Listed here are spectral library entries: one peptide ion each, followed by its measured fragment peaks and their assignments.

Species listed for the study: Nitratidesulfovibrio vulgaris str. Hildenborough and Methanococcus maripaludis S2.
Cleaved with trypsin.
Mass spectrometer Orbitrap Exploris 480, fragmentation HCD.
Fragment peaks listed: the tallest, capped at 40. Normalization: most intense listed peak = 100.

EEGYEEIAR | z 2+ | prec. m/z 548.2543
BEGIN PEAKS
{102.055, 14.0} = a1
{110.071, 4.8}
{129.066, 3.4}
{129.103, 14.1}
{136.076, 76.9} = imm. Y
{167.082, 3.8}
{173.129, 4.0}
{175.120, 24.2} = y1
{185.092, 3.4}
{193.098, 32.9} = internal GY-CO
{195.077, 11.6}
{201.124, 7.8}
{213.088, 12.6}
{221.093, 7.6} = internal GY
{229.131, 3.7} = y2-NH3
{231.098, 30.2} = a2
{241.083, 26.2} = b2-H2O
{246.157, 22.3} = y2
{259.093, 14.5} = b2
{270.110, 3.9}
{293.114, 4.5} = internal YE
{298.105, 6.7} = b3-H2O
{350.136, 4.0} = internal EGY
{355.201, 3.6}
{359.242, 24.9} = y3
{415.162, 7.3}
{433.173, 20.7}
{434.198, 7.8}
{461.167, 7.7} = b4-H2O
{470.274, 3.4} = y4-H2O
{488.285, 54.6} = y4
{599.317, 22.3} = y5-H2O
{607.322, 28.1}
{617.328, 100.0} = y5
{694.355, 23.9}
{780.392, 16.7} = y6
{797.468, 5.0}
{837.414, 90.3} = y7
{864.462, 12.3}
{966.457, 6.8} = y8
END PEAKS
Certainty: 99%